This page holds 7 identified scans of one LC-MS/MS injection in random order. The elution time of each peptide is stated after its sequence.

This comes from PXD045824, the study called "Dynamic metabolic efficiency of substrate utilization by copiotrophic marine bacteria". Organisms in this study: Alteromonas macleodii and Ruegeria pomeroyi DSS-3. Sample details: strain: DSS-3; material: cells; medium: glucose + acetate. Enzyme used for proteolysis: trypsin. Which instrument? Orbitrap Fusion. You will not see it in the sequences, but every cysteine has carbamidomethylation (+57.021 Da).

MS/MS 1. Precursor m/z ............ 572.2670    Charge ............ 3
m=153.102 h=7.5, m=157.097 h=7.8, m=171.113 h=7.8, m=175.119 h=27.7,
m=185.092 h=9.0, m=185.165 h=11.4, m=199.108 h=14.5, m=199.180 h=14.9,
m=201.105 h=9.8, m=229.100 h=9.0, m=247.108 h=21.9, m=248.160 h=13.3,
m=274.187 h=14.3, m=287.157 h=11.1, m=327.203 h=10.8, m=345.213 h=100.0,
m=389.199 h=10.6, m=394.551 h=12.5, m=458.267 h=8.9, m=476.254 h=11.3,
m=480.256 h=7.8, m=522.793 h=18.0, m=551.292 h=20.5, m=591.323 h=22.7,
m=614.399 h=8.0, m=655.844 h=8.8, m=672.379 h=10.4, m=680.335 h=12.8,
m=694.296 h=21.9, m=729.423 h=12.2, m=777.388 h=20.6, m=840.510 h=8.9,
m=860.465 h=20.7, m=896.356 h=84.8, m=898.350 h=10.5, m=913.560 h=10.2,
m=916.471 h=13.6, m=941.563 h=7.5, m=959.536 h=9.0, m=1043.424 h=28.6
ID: GRYMADSDFVPMPTK 99%
Assigned peaks:
m=153.102 h=7.5 <unknown>, m=157.097 h=7.8 <unknown>, m=171.113 h=7.8 <int PT-CO>, m=175.119 h=27.7 <unknown>,
m=185.092 h=9.0 <unknown>, m=185.165 h=11.4 <unknown>, m=199.108 h=14.5 <int PT>, m=199.180 h=14.9 <unknown>,
m=201.105 h=9.8 <int PM-CO>, m=229.100 h=9.0 <int PM>, m=247.108 h=21.9 <unknown>, m=248.160 h=13.3 <y2>,
m=274.187 h=14.3 <unknown>, m=287.157 h=11.1 <y5(2+)>, m=327.203 h=10.8 <y3-H2O>, m=345.213 h=100.0 <y3>,
m=389.199 h=10.6 <unknown>, m=394.551 h=12.5 <unknown>, m=458.267 h=8.9 <unknown>, m=476.254 h=11.3 <y4>,
m=480.256 h=7.8 <unknown>, m=522.793 h=18.0 <unknown>, m=551.292 h=20.5 <unknown>, m=591.323 h=22.7 <unknown>,
m=614.399 h=8.0 <unknown>, m=655.844 h=8.8 <unknown>, m=672.379 h=10.4 <y6>, m=680.335 h=12.8 <unknown>,
m=694.296 h=21.9 <b6>, m=729.423 h=12.2 <unknown>, m=777.388 h=20.6 <unknown>, m=840.510 h=8.9 <unknown>,
m=860.465 h=20.7 <unknown>, m=896.356 h=84.8 <b8>, m=898.350 h=10.5 <unknown>, m=913.560 h=10.2 <unknown>,
m=916.471 h=13.6 <unknown>, m=941.563 h=7.5 <unknown>, m=959.536 h=9.0 <unknown>, m=1043.424 h=28.6 <b9>
Retention time: 78.2 min

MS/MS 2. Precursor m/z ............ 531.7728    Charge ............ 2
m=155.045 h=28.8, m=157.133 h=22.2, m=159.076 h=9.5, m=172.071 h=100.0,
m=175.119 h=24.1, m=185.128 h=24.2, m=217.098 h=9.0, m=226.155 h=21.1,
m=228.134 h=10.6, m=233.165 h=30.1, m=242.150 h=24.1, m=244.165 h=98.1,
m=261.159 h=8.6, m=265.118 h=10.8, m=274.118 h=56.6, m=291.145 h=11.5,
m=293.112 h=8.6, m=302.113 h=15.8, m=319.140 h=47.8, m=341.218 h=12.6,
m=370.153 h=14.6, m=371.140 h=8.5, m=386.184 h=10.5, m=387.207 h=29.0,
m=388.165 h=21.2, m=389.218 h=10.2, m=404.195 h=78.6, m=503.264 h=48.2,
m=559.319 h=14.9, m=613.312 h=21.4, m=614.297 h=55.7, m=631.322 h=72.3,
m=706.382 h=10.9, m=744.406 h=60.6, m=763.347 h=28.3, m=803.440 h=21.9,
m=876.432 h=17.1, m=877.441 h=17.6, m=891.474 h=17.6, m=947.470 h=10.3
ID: GNFLQVCPK 99%
Assigned peaks:
m=155.045 h=28.8 <b2-NH3>, m=157.133 h=22.2 <unknown>, m=159.076 h=9.5 <unknown>, m=172.071 h=100.0 <b2>,
m=175.119 h=24.1 <unknown>, m=185.128 h=24.2 <unknown>, m=217.098 h=9.0 <unknown>, m=226.155 h=21.1 <y2-H2O>,
m=228.134 h=10.6 <int QV>, m=233.165 h=30.1 <int FL-CO>, m=242.150 h=24.1 <int LQ>, m=244.165 h=98.1 <y2>,
m=261.159 h=8.6 <int FL>, m=265.118 h=10.8 <unknown>, m=274.118 h=56.6 <unknown>, m=291.145 h=11.5 <a3>,
m=293.112 h=8.6 <unknown>, m=302.113 h=15.8 <b3-NH3>, m=319.140 h=47.8 <b3>, m=341.218 h=12.6 <int LQV>,
m=370.153 h=14.6 <unknown>, m=371.140 h=8.5 <unknown>, m=386.184 h=10.5 <y3-H2O>, m=387.207 h=29.0 <unknown>,
m=388.165 h=21.2 <int QVC>, m=389.218 h=10.2 <int FLQ>, m=404.195 h=78.6 <y3>, m=503.264 h=48.2 <y4>,
m=559.319 h=14.9 <unknown>, m=613.312 h=21.4 <unknown>, m=614.297 h=55.7 <y5-NH3>, m=631.322 h=72.3 <y5>,
m=706.382 h=10.9 <unknown>, m=744.406 h=60.6 <y6>, m=763.347 h=28.3 <unknown>, m=803.440 h=21.9 <unknown>,
m=876.432 h=17.1 <unknown>, m=877.441 h=17.6 <unknown>, m=891.474 h=17.6 <y7>, m=947.470 h=10.3 <unknown>
Retention time: 68.3 min

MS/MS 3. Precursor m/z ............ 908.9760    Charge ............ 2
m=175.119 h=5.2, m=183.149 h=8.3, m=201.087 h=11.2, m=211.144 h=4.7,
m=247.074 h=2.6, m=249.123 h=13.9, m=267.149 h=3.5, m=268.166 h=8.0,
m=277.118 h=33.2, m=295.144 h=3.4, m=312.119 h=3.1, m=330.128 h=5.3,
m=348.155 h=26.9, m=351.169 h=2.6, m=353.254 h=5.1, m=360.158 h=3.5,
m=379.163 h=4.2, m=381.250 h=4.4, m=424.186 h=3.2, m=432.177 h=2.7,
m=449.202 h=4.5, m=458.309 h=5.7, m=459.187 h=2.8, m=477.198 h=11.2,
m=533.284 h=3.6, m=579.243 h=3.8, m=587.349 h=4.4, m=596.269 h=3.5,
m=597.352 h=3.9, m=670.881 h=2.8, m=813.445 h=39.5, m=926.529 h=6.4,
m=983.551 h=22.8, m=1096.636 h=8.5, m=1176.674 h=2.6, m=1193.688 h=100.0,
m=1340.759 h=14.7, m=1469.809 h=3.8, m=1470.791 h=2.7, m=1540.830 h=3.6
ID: FEAEFPLGLPEELGLR 99%
Assigned peaks:
m=175.119 h=5.2 <y1>, m=183.149 h=8.3 <int PL-CO>, m=201.087 h=11.2 <int EA>, m=211.144 h=4.7 <int PL>,
m=247.074 h=2.6 <unknown>, m=249.123 h=13.9 <a2>, m=267.149 h=3.5 <unknown>, m=268.166 h=8.0 <int PLG>,
m=277.118 h=33.2 <b2>, m=295.144 h=3.4 <unknown>, m=312.119 h=3.1 <int EAE-H2O>, m=330.128 h=5.3 <int EAE>,
m=348.155 h=26.9 <b3>, m=351.169 h=2.6 <unknown>, m=353.254 h=5.1 <unknown>, m=360.158 h=3.5 <unknown>,
m=379.163 h=4.2 <unknown>, m=381.250 h=4.4 <int PLGL>, m=424.186 h=3.2 <unknown>, m=432.177 h=2.7 <unknown>,
m=449.202 h=4.5 <a4>, m=458.309 h=5.7 <y4>, m=459.187 h=2.8 <b4-H2O>, m=477.198 h=11.2 <b4>,
m=533.284 h=3.6 <unknown>, m=579.243 h=3.8 <unknown>, m=587.349 h=4.4 <y5>, m=596.269 h=3.5 <unknown>,
m=597.352 h=3.9 <y11(2+)>, m=670.881 h=2.8 <y12(2+)>, m=813.445 h=39.5 <y7>, m=926.529 h=6.4 <y8>,
m=983.551 h=22.8 <y9>, m=1096.636 h=8.5 <y10>, m=1176.674 h=2.6 <unknown>, m=1193.688 h=100.0 <y11>,
m=1340.759 h=14.7 <y12>, m=1469.809 h=3.8 <y13>, m=1470.791 h=2.7 <unknown>, m=1540.830 h=3.6 <y14>
Retention time: 134.5 min

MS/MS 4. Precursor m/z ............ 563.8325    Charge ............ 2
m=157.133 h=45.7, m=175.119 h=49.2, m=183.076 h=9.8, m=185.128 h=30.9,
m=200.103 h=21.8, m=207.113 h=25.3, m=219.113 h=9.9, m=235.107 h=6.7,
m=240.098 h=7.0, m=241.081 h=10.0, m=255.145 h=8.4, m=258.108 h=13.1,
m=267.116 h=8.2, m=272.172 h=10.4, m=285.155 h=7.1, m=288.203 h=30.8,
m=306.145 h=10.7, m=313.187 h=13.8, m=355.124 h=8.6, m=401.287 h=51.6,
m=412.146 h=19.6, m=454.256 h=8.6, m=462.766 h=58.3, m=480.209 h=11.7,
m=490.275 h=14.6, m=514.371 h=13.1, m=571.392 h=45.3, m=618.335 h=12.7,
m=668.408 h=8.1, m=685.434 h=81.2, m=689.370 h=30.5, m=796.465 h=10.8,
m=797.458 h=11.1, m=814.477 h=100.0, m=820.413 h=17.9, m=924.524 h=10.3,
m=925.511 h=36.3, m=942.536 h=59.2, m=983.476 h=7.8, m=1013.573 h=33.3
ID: LAQENGLLIR 99%
Assigned peaks:
m=157.133 h=45.7 <a2>, m=175.119 h=49.2 <y1>, m=183.076 h=9.8 <unknown>, m=185.128 h=30.9 <b2>,
m=200.103 h=21.8 <int AQ>, m=207.113 h=25.3 <unknown>, m=219.113 h=9.9 <unknown>, m=235.107 h=6.7 <unknown>,
m=240.098 h=7.0 <int QE-H2O>, m=241.081 h=10.0 <unknown>, m=255.145 h=8.4 <unknown>, m=258.108 h=13.1 <int QE>,
m=267.116 h=8.2 <unknown>, m=272.172 h=10.4 <unknown>, m=285.155 h=7.1 <int NGL>, m=288.203 h=30.8 <y2>,
m=306.145 h=10.7 <unknown>, m=313.187 h=13.8 <b3>, m=355.124 h=8.6 <unknown>, m=401.287 h=51.6 <y3>,
m=412.146 h=19.6 <unknown>, m=454.256 h=8.6 <unknown>, m=462.766 h=58.3 <y8-H2O(2+)>, m=480.209 h=11.7 <unknown>,
m=490.275 h=14.6 <unknown>, m=514.371 h=13.1 <y4>, m=571.392 h=45.3 <y5>, m=618.335 h=12.7 <unknown>,
m=668.408 h=8.1 <y6-NH3>, m=685.434 h=81.2 <y6>, m=689.370 h=30.5 <unknown>, m=796.465 h=10.8 <y7-H2O>,
m=797.458 h=11.1 <y7-NH3>, m=814.477 h=100.0 <y7>, m=820.413 h=17.9 <unknown>, m=924.524 h=10.3 <y8-H2O>,
m=925.511 h=36.3 <y8-NH3>, m=942.536 h=59.2 <y8>, m=983.476 h=7.8 <unknown>, m=1013.573 h=33.3 <y9>
Retention time: 69.3 min

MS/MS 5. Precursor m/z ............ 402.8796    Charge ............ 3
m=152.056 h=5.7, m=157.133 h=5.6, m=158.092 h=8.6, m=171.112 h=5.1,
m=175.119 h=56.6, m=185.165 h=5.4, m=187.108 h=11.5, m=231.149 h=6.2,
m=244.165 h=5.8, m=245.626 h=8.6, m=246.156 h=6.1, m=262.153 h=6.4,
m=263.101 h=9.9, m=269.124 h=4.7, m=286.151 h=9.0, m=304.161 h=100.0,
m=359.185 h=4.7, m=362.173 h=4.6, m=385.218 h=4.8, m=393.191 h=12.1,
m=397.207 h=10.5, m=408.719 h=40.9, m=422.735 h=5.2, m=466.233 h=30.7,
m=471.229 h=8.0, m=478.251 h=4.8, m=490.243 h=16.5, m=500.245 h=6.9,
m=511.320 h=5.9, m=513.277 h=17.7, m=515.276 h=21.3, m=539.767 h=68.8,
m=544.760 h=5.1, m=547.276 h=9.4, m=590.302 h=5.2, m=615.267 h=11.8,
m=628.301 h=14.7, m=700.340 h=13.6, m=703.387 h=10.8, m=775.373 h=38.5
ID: KFDVAARDER 99%
Assigned peaks:
m=152.056 h=5.7 <unknown>, m=157.133 h=5.6 <unknown>, m=158.092 h=8.6 <y1-NH3>, m=171.112 h=5.1 <int VA>,
m=175.119 h=56.6 <y1>, m=185.165 h=5.4 <unknown>, m=187.108 h=11.5 <unknown>, m=231.149 h=6.2 <unknown>,
m=244.165 h=5.8 <unknown>, m=245.626 h=8.6 <unknown>, m=246.156 h=6.1 <unknown>, m=262.153 h=6.4 <unknown>,
m=263.101 h=9.9 <int FD>, m=269.124 h=4.7 <unknown>, m=286.151 h=9.0 <y2-H2O>, m=304.161 h=100.0 <y2>,
m=359.185 h=4.7 <y6(2+)>, m=362.173 h=4.6 <int FDV>, m=385.218 h=4.8 <unknown>, m=393.191 h=12.1 <unknown>,
m=397.207 h=10.5 <p-NH3(3+)>, m=408.719 h=40.9 <y7(2+)>, m=422.735 h=5.2 <unknown>, m=466.233 h=30.7 <y8(2+)>,
m=471.229 h=8.0 <unknown>, m=478.251 h=4.8 <unknown>, m=490.243 h=16.5 <unknown>, m=500.245 h=6.9 <unknown>,
m=511.320 h=5.9 <unknown>, m=513.277 h=17.7 <unknown>, m=515.276 h=21.3 <unknown>, m=539.767 h=68.8 <y9(2+)>,
m=544.760 h=5.1 <unknown>, m=547.276 h=9.4 <unknown>, m=590.302 h=5.2 <unknown>, m=615.267 h=11.8 <unknown>,
m=628.301 h=14.7 <unknown>, m=700.340 h=13.6 <y6-NH3>, m=703.387 h=10.8 <unknown>, m=775.373 h=38.5 <unknown>
Likely also present: LRDDDTPMSR, charge 3, m/z 402.52; its peaks: y2 (262.153), b3 (385.218), y3 (393.191), y4 (490.243), b4 (500.245)
Retention time: 36.4 min

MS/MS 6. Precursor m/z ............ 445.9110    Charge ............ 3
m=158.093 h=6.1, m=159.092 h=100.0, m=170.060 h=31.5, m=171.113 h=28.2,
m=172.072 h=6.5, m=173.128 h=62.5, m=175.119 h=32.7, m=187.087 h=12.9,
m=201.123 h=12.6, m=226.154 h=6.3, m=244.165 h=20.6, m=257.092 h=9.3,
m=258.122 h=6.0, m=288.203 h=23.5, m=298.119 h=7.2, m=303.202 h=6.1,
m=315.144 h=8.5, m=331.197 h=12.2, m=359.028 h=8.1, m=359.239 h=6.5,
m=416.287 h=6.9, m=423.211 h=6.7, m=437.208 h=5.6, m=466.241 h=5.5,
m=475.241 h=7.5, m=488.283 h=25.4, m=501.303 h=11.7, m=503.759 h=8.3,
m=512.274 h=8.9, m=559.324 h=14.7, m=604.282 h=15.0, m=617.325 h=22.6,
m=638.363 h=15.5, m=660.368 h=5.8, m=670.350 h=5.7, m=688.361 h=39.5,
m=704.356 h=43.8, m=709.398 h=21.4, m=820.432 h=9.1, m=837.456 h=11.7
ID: AVAAWQAHGLSPK 99%
Assigned peaks:
m=158.093 h=6.1 <unknown>, m=159.092 h=100.0 <Imm-W>, m=170.060 h=31.5 <unknown>, m=171.113 h=28.2 <b2>,
m=172.072 h=6.5 <unknown>, m=173.128 h=62.5 <unknown>, m=175.119 h=32.7 <unknown>, m=187.087 h=12.9 <unknown>,
m=201.123 h=12.6 <unknown>, m=226.154 h=6.3 <y2-H2O>, m=244.165 h=20.6 <y2>, m=257.092 h=9.3 <unknown>,
m=258.122 h=6.0 <unknown>, m=288.203 h=23.5 <unknown>, m=298.119 h=7.2 <unknown>, m=303.202 h=6.1 <unknown>,
m=315.144 h=8.5 <unknown>, m=331.197 h=12.2 <y3>, m=359.028 h=8.1 <unknown>, m=359.239 h=6.5 <unknown>,
m=416.287 h=6.9 <unknown>, m=423.211 h=6.7 <unknown>, m=437.208 h=5.6 <unknown>, m=466.241 h=5.5 <unknown>,
m=475.241 h=7.5 <unknown>, m=488.283 h=25.4 <unknown>, m=501.303 h=11.7 <y5>, m=503.759 h=8.3 <y9-NH3(2+)>,
m=512.274 h=8.9 <y9(2+)>, m=559.324 h=14.7 <unknown>, m=604.282 h=15.0 <unknown>, m=617.325 h=22.6 <unknown>,
m=638.363 h=15.5 <y6>, m=660.368 h=5.8 <unknown>, m=670.350 h=5.7 <unknown>, m=688.361 h=39.5 <unknown>,
m=704.356 h=43.8 <unknown>, m=709.398 h=21.4 <y7>, m=820.432 h=9.1 <y8-NH3>, m=837.456 h=11.7 <y8>
Likely also present: SIEAELAR, charge 2, m/z 444.74; its peaks: y1 (175.119), b2 (201.123), y3 (359.239), y4 (488.283), y5 (559.324), y6 (688.361)
Retention time: 58.4 min

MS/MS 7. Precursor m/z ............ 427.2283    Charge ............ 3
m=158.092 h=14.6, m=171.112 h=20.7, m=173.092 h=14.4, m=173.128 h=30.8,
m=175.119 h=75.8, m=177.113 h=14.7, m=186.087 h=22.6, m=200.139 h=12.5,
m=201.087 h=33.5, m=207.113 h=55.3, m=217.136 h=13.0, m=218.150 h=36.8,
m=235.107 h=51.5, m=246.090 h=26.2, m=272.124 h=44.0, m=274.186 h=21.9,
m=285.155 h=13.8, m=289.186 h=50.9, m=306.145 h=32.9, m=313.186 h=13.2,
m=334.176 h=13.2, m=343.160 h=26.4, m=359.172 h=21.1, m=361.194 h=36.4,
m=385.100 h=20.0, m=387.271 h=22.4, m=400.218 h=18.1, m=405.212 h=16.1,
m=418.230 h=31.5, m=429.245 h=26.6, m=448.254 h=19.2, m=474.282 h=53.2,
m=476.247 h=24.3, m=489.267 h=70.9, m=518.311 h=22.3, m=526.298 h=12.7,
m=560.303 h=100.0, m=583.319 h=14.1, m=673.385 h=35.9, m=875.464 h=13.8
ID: GLYAAMLAAEAAK 99%
Assigned peaks:
m=158.092 h=14.6 <unknown>, m=171.112 h=20.7 <b2>, m=173.092 h=14.4 <unknown>, m=173.128 h=30.8 <unknown>,
m=175.119 h=75.8 <unknown>, m=177.113 h=14.7 <unknown>, m=186.087 h=22.6 <unknown>, m=200.139 h=12.5 <y2-H2O>,
m=201.087 h=33.5 <unknown>, m=207.113 h=55.3 <unknown>, m=217.136 h=13.0 <unknown>, m=218.150 h=36.8 <y2>,
m=235.107 h=51.5 <unknown>, m=246.090 h=26.2 <unknown>, m=272.124 h=44.0 <int AAE>, m=274.186 h=21.9 <unknown>,
m=285.155 h=13.8 <unknown>, m=289.186 h=50.9 <y3>, m=306.145 h=32.9 <int YAA>, m=313.186 h=13.2 <unknown>,
m=334.176 h=13.2 <b3>, m=343.160 h=26.4 <int AAEA>, m=359.172 h=21.1 <unknown>, m=361.194 h=36.4 <unknown>,
m=385.100 h=20.0 <unknown>, m=387.271 h=22.4 <unknown>, m=400.218 h=18.1 <y4-H2O>, m=405.212 h=16.1 <b4>,
m=418.230 h=31.5 <y4>, m=429.245 h=26.6 <unknown>, m=448.254 h=19.2 <a5>, m=474.282 h=53.2 <unknown>,
m=476.247 h=24.3 <b5>, m=489.267 h=70.9 <y5>, m=518.311 h=22.3 <unknown>, m=526.298 h=12.7 <unknown>,
m=560.303 h=100.0 <y6>, m=583.319 h=14.1 <unknown>, m=673.385 h=35.9 <y7>, m=875.464 h=13.8 <y9>
Retention time: 99.1 min